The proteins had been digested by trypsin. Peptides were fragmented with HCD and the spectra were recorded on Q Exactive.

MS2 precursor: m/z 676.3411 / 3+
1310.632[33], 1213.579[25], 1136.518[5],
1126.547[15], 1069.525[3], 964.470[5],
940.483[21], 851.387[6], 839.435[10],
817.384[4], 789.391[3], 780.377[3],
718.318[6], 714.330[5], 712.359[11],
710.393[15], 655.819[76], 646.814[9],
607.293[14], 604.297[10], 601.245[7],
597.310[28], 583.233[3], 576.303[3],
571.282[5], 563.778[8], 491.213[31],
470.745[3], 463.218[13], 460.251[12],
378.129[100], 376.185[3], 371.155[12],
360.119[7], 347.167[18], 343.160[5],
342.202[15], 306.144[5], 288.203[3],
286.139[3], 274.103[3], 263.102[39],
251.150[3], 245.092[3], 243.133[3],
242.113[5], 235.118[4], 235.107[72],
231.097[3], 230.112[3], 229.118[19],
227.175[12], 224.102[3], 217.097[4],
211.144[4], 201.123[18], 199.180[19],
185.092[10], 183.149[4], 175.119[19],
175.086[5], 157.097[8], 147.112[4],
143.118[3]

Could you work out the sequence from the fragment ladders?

The precursor sits at m/z 676.3411 with charge 3+, so the neutral mass is 2026.001 Da.

y ladder (C-terminus first), start = water + proton (19.018):
y1 175.119: +156.101 = R
y3 347.167: +172.048 = a gap, perhaps D + G
y4 460.251: +113.084 = L/I
y5 597.310: +137.059 = H
y6 710.393: +113.083 = L/I
y7 839.435: +129.042 = E
y8 940.483: +101.048 = T
y9 1069.525: +129.042 = E
y10 1126.547: +57.022 = G
y11 1213.579: +87.032 = S
y12 1310.632: +97.053 = P
Gap from the last y ion to MH+: 716.38 = unidentified residues

We read the b series from the N-terminus, starting from a proton (1.007):
b2 263.102: +262.095 = a gap, perhaps D + F, or M + M
b3 378.129: +115.027 = D
b4 491.213: +113.084 = L/I
b5 604.297: +113.084 = L/I

b 604.297 plus y 1310.632 differs from the neutral mass plus two protons by 113.09 = L/I

So far the sequence reads (262.095 Da)DLLLPSGETELHL(172.048 Da)R, with masses in place of the unread parts. Each L may be isoleucine.

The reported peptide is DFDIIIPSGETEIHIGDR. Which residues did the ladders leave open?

The gap of 262.095 is DF, calculated 262.095.
The gap of 172.048 is GD, calculated 172.048.
Calculated mass 2026.001 Da; observed 2026.001 Da.

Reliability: high
Annotated peaks: PS-CO internal at 157.10; y1 at 175.12; IP-CO internal at 183.15; PS internal at 185.09; II-CO internal at 199.18; DI-CO internal at 201.12; IP internal at 211.14; PSG-H2O internal at 224.10; II internal at 227.18; DI internal at 229.12; ET internal at 231.10; a2 at 235.11; PSG internal at 242.11; EI internal at 243.13; b2-H2O at 245.09; IH internal at 251.15; b2 at 263.10; SGE internal at 274.10; IGD internal at 286.14; DII internal at 342.20; y3 at 347.17; b3-H2O at 360.12; PSGE internal at 371.16; FDI internal at 376.19; b3 at 378.13; y4 at 460.25; a4 at 463.22; y8++ at 470.75; b4 at 491.21; y10++ at 563.78; a5 at 576.30; y5 at 597.31; PSGETE internal at 601.25; b5 at 604.30; y11++ at 607.29; y12-H2O++ at 646.81; y12++ at 655.82; y6 at 710.39; y13++ at 712.36; y7 at 839.44; y8 at 940.48; y9 at 1069.53; y10 at 1126.55; y11 at 1213.58; y12 at 1310.63